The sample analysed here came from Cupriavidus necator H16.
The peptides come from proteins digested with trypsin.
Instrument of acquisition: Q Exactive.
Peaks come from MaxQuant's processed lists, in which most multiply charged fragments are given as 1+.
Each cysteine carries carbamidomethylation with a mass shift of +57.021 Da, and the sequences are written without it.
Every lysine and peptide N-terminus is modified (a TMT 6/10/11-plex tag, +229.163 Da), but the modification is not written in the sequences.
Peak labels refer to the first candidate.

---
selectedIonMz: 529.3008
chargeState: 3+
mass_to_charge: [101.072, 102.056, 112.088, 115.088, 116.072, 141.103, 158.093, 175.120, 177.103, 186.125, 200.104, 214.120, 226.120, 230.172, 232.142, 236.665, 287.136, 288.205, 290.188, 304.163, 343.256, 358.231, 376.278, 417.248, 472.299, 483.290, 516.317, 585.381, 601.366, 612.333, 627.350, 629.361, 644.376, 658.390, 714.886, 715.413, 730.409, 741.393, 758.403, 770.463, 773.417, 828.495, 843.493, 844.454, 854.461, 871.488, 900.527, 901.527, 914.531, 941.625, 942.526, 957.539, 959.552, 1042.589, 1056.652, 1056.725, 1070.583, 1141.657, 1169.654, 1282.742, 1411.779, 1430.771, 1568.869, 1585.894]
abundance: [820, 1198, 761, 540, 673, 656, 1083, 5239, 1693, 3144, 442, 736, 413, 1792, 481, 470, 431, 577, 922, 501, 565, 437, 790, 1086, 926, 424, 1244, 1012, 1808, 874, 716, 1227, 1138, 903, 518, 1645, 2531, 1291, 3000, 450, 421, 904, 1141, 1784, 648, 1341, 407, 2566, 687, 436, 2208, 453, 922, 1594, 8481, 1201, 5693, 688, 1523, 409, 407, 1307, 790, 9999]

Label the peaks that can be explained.
y1 +R 175.120, y2 +E 304.163, y3 +L 417.248, y4 +V 516.317, y5 +Q 644.376, y6 +A 715.413, y7 +L 828.495, y8 +E 957.539, b3 +RNE 629.361, b4 +E 758.403, b5 +L 871.488, b6 +A 942.526, b7 +Q 1070.583, b8 +V 1169.654, b9 +L 1282.742, b10 +E 1411.779, y1-17 158.093, y2-17 287.136, y5-17 627.350, b2-17 483.290, b3-17 612.333, b5-17 854.461, a3 601.366, a4 730.409, a5 843.493, a6 914.531, a7 1042.589, a8 1141.657, precursor 1585.894, imm. Q 101.072, imm. E 102.056, imm. R-17 112.088, tag ion 230.172

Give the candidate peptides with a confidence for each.
1) RNEELAQVLER 99%

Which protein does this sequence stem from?
Hypothetical outer membrane protein (H16_A2046, Q0KA25), residues 122 to 132.

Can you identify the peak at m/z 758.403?
m/z 758.403: b4, the first 4 residues (RNEE), charge 1+.

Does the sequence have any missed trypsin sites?
Cleavage did not occur after R1; the total is 1.

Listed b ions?
b3, b4, b5, b6, b7, b8, b9 and b10.